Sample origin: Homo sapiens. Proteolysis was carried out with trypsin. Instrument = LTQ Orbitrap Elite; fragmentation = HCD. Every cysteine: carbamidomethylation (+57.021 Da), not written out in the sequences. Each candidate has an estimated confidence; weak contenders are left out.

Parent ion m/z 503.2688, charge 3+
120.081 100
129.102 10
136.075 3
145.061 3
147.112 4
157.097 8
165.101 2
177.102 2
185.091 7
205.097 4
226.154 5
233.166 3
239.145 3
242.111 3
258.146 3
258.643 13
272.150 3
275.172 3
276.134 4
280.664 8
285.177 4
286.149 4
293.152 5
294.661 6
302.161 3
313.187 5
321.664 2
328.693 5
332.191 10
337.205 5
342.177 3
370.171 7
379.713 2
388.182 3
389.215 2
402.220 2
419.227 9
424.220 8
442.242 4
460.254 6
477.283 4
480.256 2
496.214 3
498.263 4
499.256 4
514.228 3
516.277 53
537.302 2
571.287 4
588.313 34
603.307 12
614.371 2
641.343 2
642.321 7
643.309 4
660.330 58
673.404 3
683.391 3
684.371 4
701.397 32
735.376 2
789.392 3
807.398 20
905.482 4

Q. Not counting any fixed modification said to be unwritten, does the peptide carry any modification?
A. No modification to report.

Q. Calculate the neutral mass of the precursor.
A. 1506.785 Da, calculated as (m/z − 1.00728) × 3.

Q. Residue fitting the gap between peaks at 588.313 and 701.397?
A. A gap of 113.084 fits leucine or isoleucine (L/I), residue mass 113.084.

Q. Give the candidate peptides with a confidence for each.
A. SPKFQLFGSPSGQK [confident]

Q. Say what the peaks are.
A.
147.112: y1
275.172: y2
332.191: y3
419.227: y4
516.277: y5
258.643: y5²⁺
603.307: y6
302.161: y6²⁺
660.330: y7
807.398: y8
185.091: b2
313.187: b3
157.097: b3²⁺
460.254: b4
588.313: b5
294.661: b5²⁺
701.397: b6
905.482: b8
129.102: y1-H2O
258.146: y2-NH3
498.263: y5-H2O
499.256: y5-NH3
293.152: y6-H2O²⁺
642.321: y7-H2O
643.309: y7-NH3
321.664: y7-H2O²⁺
789.392: y8-H2O
442.242: b4-H2O
571.287: b5-NH3
286.149: b5-NH3²⁺
683.391: b6-H2O
684.371: b6-NH3
673.404: a6
145.061: GS internal
177.102: FG-CO internal
205.097: FG internal
226.154: PK internal
242.111: GSP internal
276.134: FQ internal
370.171: PSGQ internal
389.215: FQL internal
120.081: imm F

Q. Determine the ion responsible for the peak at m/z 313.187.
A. At m/z 313.187: b3, corresponding to the first 3 residues (SPK), charge 1+.

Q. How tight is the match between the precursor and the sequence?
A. Calculation gives m/z 503.2683, hence an error of +1.0 ppm.